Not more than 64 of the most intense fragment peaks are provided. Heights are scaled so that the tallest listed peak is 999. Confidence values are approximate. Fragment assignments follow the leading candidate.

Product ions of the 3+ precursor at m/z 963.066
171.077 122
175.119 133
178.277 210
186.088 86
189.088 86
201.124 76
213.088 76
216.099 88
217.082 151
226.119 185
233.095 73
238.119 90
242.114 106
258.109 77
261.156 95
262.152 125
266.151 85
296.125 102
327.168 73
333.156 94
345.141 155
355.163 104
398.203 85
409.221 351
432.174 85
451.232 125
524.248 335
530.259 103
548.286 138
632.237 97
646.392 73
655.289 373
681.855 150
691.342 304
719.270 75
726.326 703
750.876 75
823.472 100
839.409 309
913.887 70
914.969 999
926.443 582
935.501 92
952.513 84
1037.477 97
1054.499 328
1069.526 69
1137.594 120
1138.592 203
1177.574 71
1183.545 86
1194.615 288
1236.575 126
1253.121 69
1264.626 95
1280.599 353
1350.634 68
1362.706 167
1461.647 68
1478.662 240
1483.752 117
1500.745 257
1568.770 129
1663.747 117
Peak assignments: 175.12 = y1; 186.09 = internal GQ; 189.09 = a2; 201.12 = internal SI; 216.10 = internal QS; 217.08 = b2; 258.11 = internal EQ; 262.15 = y2; 333.16 = internal FGQ; 345.14 = b3; 355.16 = internal PEQ; 409.22 = y3; 432.17 = b4; 524.25 = y4; 632.24 = b6-H2O; 655.29 = y5; 719.27 = b7-H2O; 726.33 = y6; 839.41 = y7; 926.44 = y8; 1037.48 = y9-NH3; 1054.50 = y9; 1183.55 = y10; 1280.60 = y11; 1478.66 = y13-H3PO4; 1663.75 = y15-H3PO4
Potential peptides:
* SEQSSMSIEFGQES[Phospho]PEQSLAMDFSR (95%)
Modified residues: phosphorylation on S14 | Elemental formula: C116H180N31O49PS2 | Share of listed intensity explained: 49% | Cleavages seen: 14 of 24 | Precursor neutral mass: 2886.176 Da | Stretches of unproven order: S1-E2, S5-S14

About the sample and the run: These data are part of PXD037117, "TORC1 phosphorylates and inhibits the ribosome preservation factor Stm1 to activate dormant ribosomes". Species in the dataset: Saccharomyces cerevisiae and Homo sapiens. Experimental condition: extract: phosphopeptides (Fe(III)-IMAC enrichment). MS used: Orbitrap Fusion Lumos.